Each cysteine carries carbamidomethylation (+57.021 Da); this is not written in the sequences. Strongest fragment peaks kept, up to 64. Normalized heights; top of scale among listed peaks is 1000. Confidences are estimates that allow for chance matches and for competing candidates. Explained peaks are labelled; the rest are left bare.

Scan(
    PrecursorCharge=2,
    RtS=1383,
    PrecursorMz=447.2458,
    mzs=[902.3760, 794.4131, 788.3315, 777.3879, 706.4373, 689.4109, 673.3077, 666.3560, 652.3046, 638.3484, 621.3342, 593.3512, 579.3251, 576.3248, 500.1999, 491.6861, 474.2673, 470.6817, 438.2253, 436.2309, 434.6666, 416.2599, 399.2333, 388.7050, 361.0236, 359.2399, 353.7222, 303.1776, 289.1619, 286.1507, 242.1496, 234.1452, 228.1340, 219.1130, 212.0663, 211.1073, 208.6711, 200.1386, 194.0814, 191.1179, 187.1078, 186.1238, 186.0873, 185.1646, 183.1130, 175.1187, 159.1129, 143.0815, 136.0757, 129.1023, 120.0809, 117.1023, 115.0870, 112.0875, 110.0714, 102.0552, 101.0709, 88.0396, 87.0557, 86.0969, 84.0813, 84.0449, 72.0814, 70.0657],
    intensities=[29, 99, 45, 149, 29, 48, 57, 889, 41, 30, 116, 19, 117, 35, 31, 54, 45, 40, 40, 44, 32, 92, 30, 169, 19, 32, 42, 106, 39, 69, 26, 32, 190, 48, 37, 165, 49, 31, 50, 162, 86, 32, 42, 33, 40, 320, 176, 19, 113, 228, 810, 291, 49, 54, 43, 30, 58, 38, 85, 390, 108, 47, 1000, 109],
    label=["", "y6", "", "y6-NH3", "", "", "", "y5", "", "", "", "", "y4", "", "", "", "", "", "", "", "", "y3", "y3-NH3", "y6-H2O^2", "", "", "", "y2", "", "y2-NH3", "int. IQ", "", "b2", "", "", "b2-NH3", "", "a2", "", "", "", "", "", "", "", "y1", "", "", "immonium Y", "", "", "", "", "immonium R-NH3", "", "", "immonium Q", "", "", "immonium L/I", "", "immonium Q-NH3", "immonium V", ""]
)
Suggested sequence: VQSYIQR (0.99)
PTMs: none | Elemental formula: C39H64N12O12 | Error: +0.4 ppm | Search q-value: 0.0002 | Precursor neutral mass: 892.477 Da | Order not fixed by the main ion series: none

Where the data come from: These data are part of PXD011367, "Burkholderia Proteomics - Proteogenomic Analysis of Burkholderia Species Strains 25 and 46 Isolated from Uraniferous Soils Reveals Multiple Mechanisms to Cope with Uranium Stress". Species: Burkholderia sp. H5.7(2011). Two Burkholderia strains isolated from uranium-contaminated soil were grown in microcosms with or without uranyl nitrate to study how they cope with uranium stress. Cell proteomes from treated and untreated cultures at day 1, the time of maximum uranium depletion, were compared by label-free shotgun proteomics alongside genome sequencing. Conditions of this sample: strain: SRS-46; genome: SAMN08567954; material: cells; treatment: uranyl nitrate; dose: 1000 µM uranium; time: 1 day; medium: 4 M medium with 0.04% yeast extract. Proteins were digested with trypsin. Instrument used: Q Exactive.